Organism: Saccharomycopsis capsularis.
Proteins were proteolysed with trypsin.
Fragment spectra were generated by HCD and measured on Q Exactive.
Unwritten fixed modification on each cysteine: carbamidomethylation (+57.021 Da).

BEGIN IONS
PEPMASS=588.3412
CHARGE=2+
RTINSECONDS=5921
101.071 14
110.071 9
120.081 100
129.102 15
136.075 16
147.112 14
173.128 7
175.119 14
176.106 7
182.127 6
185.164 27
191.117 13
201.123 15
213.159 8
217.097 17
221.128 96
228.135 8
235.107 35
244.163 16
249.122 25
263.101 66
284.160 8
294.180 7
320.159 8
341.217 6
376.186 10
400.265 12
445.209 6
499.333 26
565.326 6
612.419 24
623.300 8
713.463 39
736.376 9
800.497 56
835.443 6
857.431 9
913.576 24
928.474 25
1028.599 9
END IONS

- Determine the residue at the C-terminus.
  Lysine, i.e. K.

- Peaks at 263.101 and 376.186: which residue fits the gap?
  Spacing 113.085 -> leucine or isoleucine (L/I), residue mass 113.084.

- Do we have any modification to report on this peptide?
  No modifications to list.

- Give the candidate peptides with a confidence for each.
  FDLSTLVRPK (confident, 99%)

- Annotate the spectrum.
  Imm-F	120.081
y_1-H2O	129.102
y_1	147.112
internal-LS-CO	173.128
internal-LV-CO	185.164
internal-LS	201.123
internal-LV	213.159
a_2	235.107
y_2	244.163
b_2	263.101
b_3	376.186
y_3	400.265
b_4-H2O	445.209
y_4	499.333
y_5	612.419
y_6	713.463
y_7	800.497
y_8	913.576
y_9	1028.599